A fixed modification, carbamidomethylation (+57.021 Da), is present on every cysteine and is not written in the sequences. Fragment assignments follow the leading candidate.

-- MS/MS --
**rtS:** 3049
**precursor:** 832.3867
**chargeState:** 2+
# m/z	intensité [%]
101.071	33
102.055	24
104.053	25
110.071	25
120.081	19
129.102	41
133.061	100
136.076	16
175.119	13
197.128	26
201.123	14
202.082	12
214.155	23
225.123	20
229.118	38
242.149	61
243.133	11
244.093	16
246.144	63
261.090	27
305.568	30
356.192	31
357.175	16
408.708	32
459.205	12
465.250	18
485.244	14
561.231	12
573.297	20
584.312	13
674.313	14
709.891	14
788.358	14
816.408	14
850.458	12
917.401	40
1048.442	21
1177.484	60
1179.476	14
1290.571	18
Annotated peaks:
- 101.071: Imm-Q
- 102.055: Imm-E
- 104.053: Imm-M
- 133.061: y1
- 214.155: int IQ-CO
- 225.123: int EI-H2O
- 229.118: y2-NH3
- 242.149: int IQ
- 243.133: int EI
- 244.093: int NE
- 246.144: y2
- 261.090: int ME
- 356.192: y3-H2O
- 357.175: y3-NH3
- 459.205: b8^2
- 561.231: b5
- 674.313: b6
- 788.358: b7
- 917.401: b8
- 1048.442: b9
- 1177.484: b10
- 1290.571: b11
First choice: KMEGDLNEMEIQLN
Match confidence: 0.99
Modified residues: none | Chemical formula: C68H114N18O26S2 | Matched intensity: 66% | Backbone bonds with an ion: 9 of 13 | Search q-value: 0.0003 | Measured neutral mass: 1662.759 Da | Cleavage: one end was not made by the enzyme

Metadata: The specimen is from Mus musculus. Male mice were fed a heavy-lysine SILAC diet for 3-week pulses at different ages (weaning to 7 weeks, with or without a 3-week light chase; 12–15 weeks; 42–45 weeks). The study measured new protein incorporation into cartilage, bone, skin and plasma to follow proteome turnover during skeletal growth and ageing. Bone/cartilage: DTT/IAA, 4 M GuHCl, trypsin; plasma and cryomilled skin: urea/SDS extraction, methanol/chloroform precipitation, trypsin; C18 SPE. Nano-LC (50 cm EASY-Spray, 60 min gradient) on Orbitrap Fusion Lumos or Q Exactive HF. The sample: treatment: pulsed SILAC heavy lysine diet. The proteins had been digested by trypsin. Note that fragmentation was by HCD.